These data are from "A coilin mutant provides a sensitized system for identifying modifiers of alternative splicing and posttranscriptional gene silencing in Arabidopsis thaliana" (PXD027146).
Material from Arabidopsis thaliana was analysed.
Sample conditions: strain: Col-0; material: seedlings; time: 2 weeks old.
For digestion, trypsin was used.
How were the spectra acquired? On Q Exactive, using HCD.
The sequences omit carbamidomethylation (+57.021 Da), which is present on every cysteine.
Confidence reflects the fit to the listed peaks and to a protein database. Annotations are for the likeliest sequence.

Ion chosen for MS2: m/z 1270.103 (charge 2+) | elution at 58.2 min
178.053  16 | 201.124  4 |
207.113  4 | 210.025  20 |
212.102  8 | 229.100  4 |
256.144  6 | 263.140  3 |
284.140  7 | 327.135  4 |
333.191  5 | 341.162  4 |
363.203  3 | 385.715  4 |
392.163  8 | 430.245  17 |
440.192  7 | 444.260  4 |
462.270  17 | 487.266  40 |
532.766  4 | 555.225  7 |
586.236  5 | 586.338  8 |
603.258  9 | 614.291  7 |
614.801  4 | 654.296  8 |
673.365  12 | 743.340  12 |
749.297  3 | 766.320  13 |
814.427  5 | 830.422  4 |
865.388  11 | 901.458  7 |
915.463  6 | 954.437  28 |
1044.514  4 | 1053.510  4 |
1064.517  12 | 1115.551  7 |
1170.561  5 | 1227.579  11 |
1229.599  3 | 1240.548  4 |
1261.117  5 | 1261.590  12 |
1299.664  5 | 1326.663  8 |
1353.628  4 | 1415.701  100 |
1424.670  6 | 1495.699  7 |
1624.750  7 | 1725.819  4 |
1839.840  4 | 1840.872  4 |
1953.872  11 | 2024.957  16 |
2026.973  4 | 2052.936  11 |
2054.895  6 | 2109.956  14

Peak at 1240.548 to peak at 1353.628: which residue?
The match is leucine or isoleucine (L/I): gap 113.080, residue mass 113.084.

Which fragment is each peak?
201.12 (b2+) | 333.19 (y2+) | 341.16 (int(GPW)) | 430.25 (y3+) | 487.27 (y4+) | 586.34 (y5+) | 814.43 (y7+) | 915.46 (y8+) | 1044.51 (y9+) | 1115.55 (y10+) | 1240.55 (b10+) | 1261.12 (precursor-H2O++) | 1261.59 (precursor-NH3++) | 1299.66 (y12+) | 1353.63 (b11+) | 1424.67 (b12+) | 1495.70 (b13+) | 1624.75 (b14+) | 1725.82 (b15+) | 1839.84 (b16+) | 1840.87 (y16-NH3+) | 1953.87 (b17+) | 2024.96 (a18+) | 2052.94 (b18+) | 2109.96 (b19+)

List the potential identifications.
SIASYCESWRLAAETNNVGPWK (firm)

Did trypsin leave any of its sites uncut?
1 missed, following R10.